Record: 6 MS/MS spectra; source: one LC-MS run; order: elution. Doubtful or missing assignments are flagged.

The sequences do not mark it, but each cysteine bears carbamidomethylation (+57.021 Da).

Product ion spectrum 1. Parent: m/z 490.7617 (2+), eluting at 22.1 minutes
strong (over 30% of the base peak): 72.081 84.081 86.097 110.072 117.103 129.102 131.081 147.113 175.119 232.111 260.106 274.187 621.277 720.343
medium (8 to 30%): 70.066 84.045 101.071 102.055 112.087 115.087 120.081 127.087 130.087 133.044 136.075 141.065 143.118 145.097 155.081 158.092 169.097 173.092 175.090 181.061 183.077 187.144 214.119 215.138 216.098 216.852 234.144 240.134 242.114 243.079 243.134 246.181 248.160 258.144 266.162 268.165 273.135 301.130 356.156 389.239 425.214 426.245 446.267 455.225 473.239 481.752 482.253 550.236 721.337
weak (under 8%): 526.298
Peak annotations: 72.081: imm(V) | 84.045: imm(E-H2O) | 84.081: imm(K-NH3) | 86.097: imm(L/I) | 101.071: imm(Q) | 102.055: imm(E) | 110.072: imm(H) | 214.119: a2 | 242.114: b2 | 243.134: y2-H2O | 356.156: b3 | 389.239: y3 | 425.214: b7^2+ | 455.225: b4 | 481.752: prec-H2O^2+ | 482.253: prec-NH3^2+ | 526.298: y4
Likeliest peptide: (+26.02)-SQNVHKEL
Estimated probability: 55%
Close rivals: none
Precursor neutral mass: 979.509 Da

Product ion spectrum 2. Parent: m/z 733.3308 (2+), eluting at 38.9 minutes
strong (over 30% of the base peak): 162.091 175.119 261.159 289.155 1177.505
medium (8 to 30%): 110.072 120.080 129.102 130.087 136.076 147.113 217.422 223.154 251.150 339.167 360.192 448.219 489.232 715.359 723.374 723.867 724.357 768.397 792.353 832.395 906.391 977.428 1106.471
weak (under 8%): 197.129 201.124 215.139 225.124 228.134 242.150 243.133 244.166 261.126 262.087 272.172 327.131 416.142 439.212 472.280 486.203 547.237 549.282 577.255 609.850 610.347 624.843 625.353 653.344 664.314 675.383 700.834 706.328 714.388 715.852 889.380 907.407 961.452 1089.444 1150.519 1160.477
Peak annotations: 136.076: imm(Y) | 175.119: y1 | 261.159: a2 | 289.155: b2 | 360.192: b3 | 448.219: y4 | 489.232: b4 | 577.255: y5 | 792.353: y7 | 906.391: y8 | 977.428: y9 | 1089.444: y10-NH3 | 1106.471: y10 | 1160.477: y11-NH3 | 1177.505: y11
Likeliest peptide: (+26.02)-VYAEANSQESADR
Estimated probability: 80%
Close rivals: none
Precursor neutral mass: 1464.647 Da

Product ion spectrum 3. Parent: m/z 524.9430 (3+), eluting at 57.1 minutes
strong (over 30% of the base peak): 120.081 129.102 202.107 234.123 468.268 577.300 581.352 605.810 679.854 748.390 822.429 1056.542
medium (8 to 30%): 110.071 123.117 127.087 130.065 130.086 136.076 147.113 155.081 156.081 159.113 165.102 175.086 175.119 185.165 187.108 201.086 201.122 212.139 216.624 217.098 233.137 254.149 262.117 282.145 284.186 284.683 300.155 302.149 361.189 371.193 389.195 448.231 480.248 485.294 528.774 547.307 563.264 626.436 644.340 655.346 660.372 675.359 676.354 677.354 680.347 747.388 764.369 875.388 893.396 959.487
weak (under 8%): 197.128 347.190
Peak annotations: 110.071: imm(H) | 175.119: y1 | 389.195: b3-H2O | 468.268: y4 | 581.352: y5 | 875.388: b7-H2O | 893.396: b7
Likeliest peptide: (+42.01)-VHQEIDEVIGHVR
Estimated probability: 30%
Close rivals: none
Precursor neutral mass: 1571.807 Da

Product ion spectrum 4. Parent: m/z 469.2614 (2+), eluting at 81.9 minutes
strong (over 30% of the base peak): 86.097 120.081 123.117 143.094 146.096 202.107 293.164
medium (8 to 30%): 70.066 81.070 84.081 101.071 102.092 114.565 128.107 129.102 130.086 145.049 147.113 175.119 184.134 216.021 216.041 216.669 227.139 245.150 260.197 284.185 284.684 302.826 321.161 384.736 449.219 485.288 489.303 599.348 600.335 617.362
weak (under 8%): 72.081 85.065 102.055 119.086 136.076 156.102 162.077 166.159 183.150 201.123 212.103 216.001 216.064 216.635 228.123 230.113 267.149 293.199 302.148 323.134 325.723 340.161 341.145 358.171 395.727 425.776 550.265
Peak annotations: 84.081: imm(K-NH3) | 86.097: imm(L/I) | 101.071: imm(Q) | 120.081: imm(F) | 129.102: y1-H2O | 130.086: y1-NH3 | 146.096: a1 | 147.113: y1 | 260.197: y2 | 293.164: a2 | 321.161: b2 | 340.161: int. QTQ-H2O | 358.171: int. QTQ | 449.219: b3 | 489.303: y4 | 550.265: b4 | 599.348: y5-H2O | 600.335: y5-NH3 | 617.362: y5
Likeliest peptide: (+26.02)-FFQTQIK
Estimated probability: 60%
Close rivals: none
Precursor neutral mass: 936.508 Da

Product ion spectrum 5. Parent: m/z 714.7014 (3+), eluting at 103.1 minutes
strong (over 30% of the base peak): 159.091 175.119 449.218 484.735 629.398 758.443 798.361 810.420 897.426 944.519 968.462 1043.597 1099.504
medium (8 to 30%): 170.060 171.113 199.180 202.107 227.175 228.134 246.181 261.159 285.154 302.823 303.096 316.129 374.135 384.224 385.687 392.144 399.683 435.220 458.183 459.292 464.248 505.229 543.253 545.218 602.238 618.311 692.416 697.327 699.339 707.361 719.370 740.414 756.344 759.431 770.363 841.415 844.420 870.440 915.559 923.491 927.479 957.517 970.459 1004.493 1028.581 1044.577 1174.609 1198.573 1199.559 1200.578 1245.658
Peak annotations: 159.091: imm(W) | 171.113: int. VA | 228.134: int. LN | 246.181: y2 | 285.154: int. GLN | 316.129: int. WE | 384.224: int. GLNV | 399.683: b7^2+ | 449.218: b8^2+ | 458.183: b3 | 459.292: y4 | 464.248: y8-NH3^2+ | 484.735: b9^2+ | 545.218: b4 | 602.238: b5 | 629.398: y6 | 758.443: y7 | 770.363: a7 | 798.361: b7 | 897.426: b8 | 944.519: y8 | 968.462: b9 | 1043.597: y9 | 1099.504: b10 | 1198.573: b11 | 1245.658: y11
Likeliest peptide: (+26.02)-YMHSGPVVAMVWEGLNVVK
Estimated probability: 50%
Close rivals: none
Precursor neutral mass: 2141.082 Da

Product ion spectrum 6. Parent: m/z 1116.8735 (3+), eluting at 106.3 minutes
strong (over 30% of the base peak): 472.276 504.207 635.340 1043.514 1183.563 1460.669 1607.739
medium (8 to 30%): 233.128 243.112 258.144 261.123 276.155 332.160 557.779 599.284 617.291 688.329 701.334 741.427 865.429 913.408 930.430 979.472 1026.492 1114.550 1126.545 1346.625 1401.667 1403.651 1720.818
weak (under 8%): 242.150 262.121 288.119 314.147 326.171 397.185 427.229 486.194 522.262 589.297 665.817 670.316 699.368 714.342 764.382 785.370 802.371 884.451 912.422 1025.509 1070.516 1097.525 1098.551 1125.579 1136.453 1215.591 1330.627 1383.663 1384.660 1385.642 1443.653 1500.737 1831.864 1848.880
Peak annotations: none made
Likeliest peptide: unknown
Precursor neutral mass: 3347.599 Da

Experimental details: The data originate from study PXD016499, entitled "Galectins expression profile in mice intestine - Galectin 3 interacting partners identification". The biological source of the sample is Mus musculus. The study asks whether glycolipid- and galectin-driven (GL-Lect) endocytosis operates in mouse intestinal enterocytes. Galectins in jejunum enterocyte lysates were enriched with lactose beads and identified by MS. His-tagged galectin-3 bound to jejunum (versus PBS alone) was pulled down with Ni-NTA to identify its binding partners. Conditions of this sample: strain: C57BL/6; material: jejunum enterocytes. Digest: trypsin. Fragmentation technique: HCD.